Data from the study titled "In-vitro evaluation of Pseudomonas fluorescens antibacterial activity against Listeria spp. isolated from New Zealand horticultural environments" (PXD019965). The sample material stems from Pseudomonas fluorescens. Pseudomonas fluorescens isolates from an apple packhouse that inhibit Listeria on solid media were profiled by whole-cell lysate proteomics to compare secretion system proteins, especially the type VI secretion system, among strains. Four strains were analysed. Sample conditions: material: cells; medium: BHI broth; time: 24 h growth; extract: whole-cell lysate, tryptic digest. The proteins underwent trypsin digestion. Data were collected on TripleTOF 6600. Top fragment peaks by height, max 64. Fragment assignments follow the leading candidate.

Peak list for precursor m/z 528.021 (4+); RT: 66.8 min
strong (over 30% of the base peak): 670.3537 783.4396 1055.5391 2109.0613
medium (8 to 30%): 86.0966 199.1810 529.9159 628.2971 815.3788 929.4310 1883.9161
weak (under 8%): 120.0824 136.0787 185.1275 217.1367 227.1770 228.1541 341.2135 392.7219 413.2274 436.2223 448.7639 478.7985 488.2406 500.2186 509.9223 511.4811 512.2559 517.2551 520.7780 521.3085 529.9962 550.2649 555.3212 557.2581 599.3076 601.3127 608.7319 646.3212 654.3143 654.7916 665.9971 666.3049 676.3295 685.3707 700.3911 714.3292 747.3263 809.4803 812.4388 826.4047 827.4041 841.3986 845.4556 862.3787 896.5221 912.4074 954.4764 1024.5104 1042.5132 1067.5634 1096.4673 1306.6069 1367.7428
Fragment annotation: precursor (2109.0613), imm L/I (86.0966), y15^3+ (628.2971), a2 (199.1810), y6 (815.3788), y7 (929.4310), y4 (599.3076), y5 (714.3292), y7-NH3 (912.4074), b2 (227.1770), y8 (1042.5132), y8-H2O (1024.5104), y3 (413.2274), y16^3+ (665.9971), b3 (341.2135), y13^3+ (557.2581), b9 (1067.5634), y13-H2O^2+ (826.4047)
Proposed sequence: LLNVAHQYQLNTDWHTR, 99%
Mods: none; Elemental formula: C94H141N29O27; Theoretical neutral mass: 2108.0552 Da; Intensity explained: 39%; Cleavages seen: 10 of 16; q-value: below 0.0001; From protein: Glutamyl-tRNA(Gln) amidotransferase subunit A (gatA, Q3KI27); Taxon: Pseudomonas fluorescens; Precursor neutral mass: 2108.055 Da; Order taken from the database: A5-Q9, H15-R17